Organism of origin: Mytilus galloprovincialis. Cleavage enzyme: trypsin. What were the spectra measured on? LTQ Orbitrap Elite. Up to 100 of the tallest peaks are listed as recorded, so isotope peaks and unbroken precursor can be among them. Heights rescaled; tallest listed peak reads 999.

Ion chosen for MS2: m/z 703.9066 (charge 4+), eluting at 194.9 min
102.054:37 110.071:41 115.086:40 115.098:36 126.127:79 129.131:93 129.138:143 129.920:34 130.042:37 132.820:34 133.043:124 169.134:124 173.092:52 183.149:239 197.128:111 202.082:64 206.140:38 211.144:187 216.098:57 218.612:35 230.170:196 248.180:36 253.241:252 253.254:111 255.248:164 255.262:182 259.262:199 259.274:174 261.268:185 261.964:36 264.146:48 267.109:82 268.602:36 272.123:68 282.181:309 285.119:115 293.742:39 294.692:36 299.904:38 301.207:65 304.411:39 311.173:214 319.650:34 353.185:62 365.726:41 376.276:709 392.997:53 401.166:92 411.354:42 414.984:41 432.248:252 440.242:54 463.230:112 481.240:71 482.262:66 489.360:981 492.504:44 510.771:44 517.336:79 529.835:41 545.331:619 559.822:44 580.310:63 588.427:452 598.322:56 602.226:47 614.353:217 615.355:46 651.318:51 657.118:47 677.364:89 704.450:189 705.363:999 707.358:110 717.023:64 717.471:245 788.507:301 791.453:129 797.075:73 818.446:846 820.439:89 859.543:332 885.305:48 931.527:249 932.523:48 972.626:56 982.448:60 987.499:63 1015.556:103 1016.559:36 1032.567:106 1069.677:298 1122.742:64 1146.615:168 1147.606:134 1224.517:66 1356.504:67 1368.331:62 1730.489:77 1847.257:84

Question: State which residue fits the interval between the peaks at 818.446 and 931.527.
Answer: Delta = 113.081; match: leucine or isoleucine (L/I) (residue mass 113.084).

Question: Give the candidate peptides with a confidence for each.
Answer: {"[TMT6plex]-AMIC[Carbamidomethyl]IITNPVNSTVPIAAEVLK[TMT6plex]": "firm, 99%"}

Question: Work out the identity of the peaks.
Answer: y(2) (489.360), b(5) (818.446), y(1) (376.276), b(3) (545.331), y(3) (588.427), y(6) (859.543), internal PIA (282.181), y(5) (788.507), y(8) (1069.677), b(2) (432.248), b(6) (931.527), y(4) (717.471), internal PI-CO (183.149), internal NPV (311.173), tag ion (230.170), internal PI (211.144), b(8) (1146.615), reporter (129.138), internal PV-CO (169.134), imm. C(cam) (133.043), internal PV (197.128), reporter (129.131), a(3) (517.336), reporter (126.127), internal AAE (272.123), internal PIAAE (482.262), b(1) (301.207), internal NS (202.082), internal TN (216.098), internal PVNSTV (598.322), y(7) (972.626), b(6) M+1 (932.523), imm. E (102.054)